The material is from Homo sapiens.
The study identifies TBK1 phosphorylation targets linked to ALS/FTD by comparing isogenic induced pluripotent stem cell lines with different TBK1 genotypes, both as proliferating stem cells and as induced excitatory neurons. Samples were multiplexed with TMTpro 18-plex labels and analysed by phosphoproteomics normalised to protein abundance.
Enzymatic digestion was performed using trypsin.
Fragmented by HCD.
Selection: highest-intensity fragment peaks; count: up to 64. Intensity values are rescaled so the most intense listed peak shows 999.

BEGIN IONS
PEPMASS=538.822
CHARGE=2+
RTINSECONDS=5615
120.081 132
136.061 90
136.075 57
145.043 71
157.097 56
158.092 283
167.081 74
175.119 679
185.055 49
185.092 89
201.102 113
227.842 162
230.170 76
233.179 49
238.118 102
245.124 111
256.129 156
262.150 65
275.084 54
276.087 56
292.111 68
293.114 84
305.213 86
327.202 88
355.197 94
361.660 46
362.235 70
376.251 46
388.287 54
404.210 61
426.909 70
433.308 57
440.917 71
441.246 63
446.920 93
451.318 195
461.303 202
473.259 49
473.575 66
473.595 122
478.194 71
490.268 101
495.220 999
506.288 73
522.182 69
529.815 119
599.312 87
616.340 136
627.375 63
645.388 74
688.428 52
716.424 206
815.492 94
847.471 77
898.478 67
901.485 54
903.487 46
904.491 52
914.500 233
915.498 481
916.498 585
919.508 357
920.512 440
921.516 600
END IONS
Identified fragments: y1-NH3 at 158.092; y1 at 175.119; internal PSA-H2O at 238.118; y2-NH3 at 245.124; internal PSA at 256.129; y2 at 262.150; intact tag at 305.213; internal VPSA at 355.197; b1 at 362.235; a2 at 433.308; b2 at 461.303; precursor-H2O^2 at 529.815; y6-NH3 at 599.312; y6 at 616.340; b4-H2O at 627.375; b4 at 645.388; a5 at 688.428; b5 at 716.424; b6 at 815.492
Possible sequences:
* [TMTpro]-GVPSAVSR: secure
Chemical formula: C40[13C]7H82N12[15N]2O14
Calculated mass: 1075.6310 Da
Explained intensity: 29%
Source protein: Gamma-tubulin complex component 3 (TUBGCP3, Q96CW5)
Location: 221-228
Observed mass: 1075.629 Da
Residues whose order the peaks leave open: P3-S4